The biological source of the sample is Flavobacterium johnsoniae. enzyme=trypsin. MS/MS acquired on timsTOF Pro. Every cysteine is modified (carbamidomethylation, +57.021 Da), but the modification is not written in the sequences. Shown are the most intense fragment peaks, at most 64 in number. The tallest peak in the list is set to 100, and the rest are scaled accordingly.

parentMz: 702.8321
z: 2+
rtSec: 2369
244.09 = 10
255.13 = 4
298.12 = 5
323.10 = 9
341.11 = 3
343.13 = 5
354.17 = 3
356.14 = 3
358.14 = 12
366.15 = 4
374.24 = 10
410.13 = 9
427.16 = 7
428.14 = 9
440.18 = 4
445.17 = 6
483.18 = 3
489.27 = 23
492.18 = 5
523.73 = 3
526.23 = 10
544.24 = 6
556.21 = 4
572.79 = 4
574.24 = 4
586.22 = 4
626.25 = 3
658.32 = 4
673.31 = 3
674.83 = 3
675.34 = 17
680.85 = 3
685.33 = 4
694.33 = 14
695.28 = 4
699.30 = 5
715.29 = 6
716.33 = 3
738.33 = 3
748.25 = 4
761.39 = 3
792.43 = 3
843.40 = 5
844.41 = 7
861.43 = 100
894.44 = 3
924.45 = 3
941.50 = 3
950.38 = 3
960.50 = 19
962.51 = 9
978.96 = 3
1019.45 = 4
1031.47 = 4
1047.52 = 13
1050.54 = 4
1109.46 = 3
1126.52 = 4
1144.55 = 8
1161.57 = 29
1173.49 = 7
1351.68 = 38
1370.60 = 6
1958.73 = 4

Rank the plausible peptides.
NENSVWWDNIK
Probability: 0.99
Runners-up: -

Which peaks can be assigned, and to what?
y6 = 861.43 | y9 = 1161.57 | y4 = 489.27 | y7 = 960.50 | y5 = 675.34 | y8 = 1047.52 | b3 = 358.14 | b5-H2O = 526.23 | b2 = 244.09 | y3 = 374.24 | b4-NH3 = 428.14 | y9-NH3 = 1144.55 | y6-NH3 = 844.41 | b4-H2O = 427.16 | b5 = 544.24 | b4 = 445.17 | y5-NH3 = 658.32 | b3-NH3 = 341.11

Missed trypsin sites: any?
No site was missed.

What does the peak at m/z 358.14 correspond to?
At m/z 358.14 the ion is b3, which denotes the first 3 residues (NEN), charge 1+.

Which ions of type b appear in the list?
b2, b3, b4 and b5.

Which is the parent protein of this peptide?
Penicillin amidase (SAMN05444388_11122, A0A1M5T7V5), residues 628 to 638 (shared; other genes: 1).